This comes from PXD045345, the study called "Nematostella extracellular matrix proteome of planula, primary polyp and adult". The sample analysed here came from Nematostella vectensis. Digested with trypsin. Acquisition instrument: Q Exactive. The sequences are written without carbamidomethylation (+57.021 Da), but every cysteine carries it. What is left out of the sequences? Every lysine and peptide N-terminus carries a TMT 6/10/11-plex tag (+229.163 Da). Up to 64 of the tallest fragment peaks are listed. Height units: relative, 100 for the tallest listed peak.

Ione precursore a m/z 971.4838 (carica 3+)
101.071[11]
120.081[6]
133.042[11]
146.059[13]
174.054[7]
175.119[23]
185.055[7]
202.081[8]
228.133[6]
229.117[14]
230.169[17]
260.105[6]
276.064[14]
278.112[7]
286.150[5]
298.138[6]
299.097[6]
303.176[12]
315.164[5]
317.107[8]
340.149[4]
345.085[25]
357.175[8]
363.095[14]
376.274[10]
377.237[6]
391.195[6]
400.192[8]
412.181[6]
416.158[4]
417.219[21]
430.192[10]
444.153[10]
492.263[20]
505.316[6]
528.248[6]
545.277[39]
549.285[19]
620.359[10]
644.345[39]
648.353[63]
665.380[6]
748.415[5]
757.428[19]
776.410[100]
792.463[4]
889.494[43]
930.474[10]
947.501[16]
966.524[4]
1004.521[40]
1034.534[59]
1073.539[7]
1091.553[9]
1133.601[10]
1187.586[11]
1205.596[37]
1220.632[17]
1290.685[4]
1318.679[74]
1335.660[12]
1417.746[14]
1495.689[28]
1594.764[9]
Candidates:
* FDGVQIDSNLVCDSVSW[Trp->Kynurenin]LVQNQR, probability 90%
Precursor error: -1.4 ppm; Cleavages seen: 22 of 22; Species: Nematostella vectensis; Precursor neutral mass: 2911.430 Da; Residues whose order the peaks leave open: none
Labelled peaks:
- imm(Q), 101.07
- imm(F), 120.08
- imm(C(cam)), 133.04
- y(1), 175.12
- internal SN, 202.08
- internal VQ, 228.13
- internal ID, 229.12
- cleaved tag, 230.17
- internal VC, 260.11
- internal CD, 276.06
- internal SW[Trp->Kynurenin], 278.11
- y(2)-NH3, 286.15
- internal DSN-H2O, 299.10
- y(2), 303.18
- internal SNL, 315.16
- internal DSN, 317.11
- internal CDS-H2O, 345.09
- internal QID, 357.18
- internal CDS, 363.10
- b(1), 377.24
- internal SW[Trp->Kynurenin]L, 391.20
- y(3)-NH3, 400.19
- y(3), 417.22
- internal IDSN, 430.19
- b(2), 492.26
- y(4)-NH3, 528.25
- y(4), 545.28
- b(3), 549.29
- a(4), 620.36
- y(5), 644.35
- b(4), 648.35
- a(5), 748.42
- y(6), 757.43
- b(5), 776.41
- b(6), 889.49
- y(7)-NH3, 930.47
- y(7), 947.50
- b(7), 1004.52
- y(8), 1034.53
- b(8)-H2O, 1073.54
- b(8), 1091.55
- y(9), 1133.60
- b(9)-H2O, 1187.59
- b(9), 1205.60
- y(10), 1220.63
- a(10), 1290.69
- b(10), 1318.68
- y(11), 1335.66
- b(11), 1417.75
- y(12), 1495.69
- y(13), 1594.76